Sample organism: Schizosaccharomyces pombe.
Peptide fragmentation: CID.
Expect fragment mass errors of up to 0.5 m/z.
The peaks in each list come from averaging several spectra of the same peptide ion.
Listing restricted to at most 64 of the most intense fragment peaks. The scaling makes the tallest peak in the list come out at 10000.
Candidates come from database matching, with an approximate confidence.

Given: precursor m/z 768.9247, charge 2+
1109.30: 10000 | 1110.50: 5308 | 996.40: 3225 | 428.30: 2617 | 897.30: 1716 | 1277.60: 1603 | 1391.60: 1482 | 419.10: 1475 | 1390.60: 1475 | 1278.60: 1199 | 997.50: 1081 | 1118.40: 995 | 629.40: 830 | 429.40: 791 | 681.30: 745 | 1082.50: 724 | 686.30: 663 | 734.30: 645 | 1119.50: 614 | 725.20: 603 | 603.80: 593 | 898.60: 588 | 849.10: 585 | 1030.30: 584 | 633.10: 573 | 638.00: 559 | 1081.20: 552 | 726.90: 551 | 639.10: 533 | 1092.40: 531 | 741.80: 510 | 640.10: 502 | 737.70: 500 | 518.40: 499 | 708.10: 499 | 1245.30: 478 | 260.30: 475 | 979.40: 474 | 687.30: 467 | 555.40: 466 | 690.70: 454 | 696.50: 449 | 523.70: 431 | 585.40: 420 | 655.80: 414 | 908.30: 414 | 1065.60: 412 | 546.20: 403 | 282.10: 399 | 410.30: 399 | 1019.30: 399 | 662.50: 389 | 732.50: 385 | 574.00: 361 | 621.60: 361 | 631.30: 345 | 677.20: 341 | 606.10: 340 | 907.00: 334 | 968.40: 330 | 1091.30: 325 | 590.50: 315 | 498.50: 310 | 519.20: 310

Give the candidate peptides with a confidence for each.
RFDVYSEVLPALK (99%)

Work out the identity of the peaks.
419.10 b3; 428.30 y4; 429.40 y4 M+1; 681.30 b5; 897.30 b7; 968.40 a8; 979.40 b8-NH3; 996.40 b8; 997.50 b8 M+1; 1092.40 b9-NH3; 1109.30 b9; 1110.50 b9 M+1; 1118.40 y10; 1119.50 y10 M+1; 1277.60 b11; 1278.60 b11 M+1; 1390.60 b12; 1391.60 b12 M+1

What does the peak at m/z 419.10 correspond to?
The signal at m/z 419.10 is annotated b3: the first 3 residues (RFD), charge 1+.

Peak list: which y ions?
y4 and y10.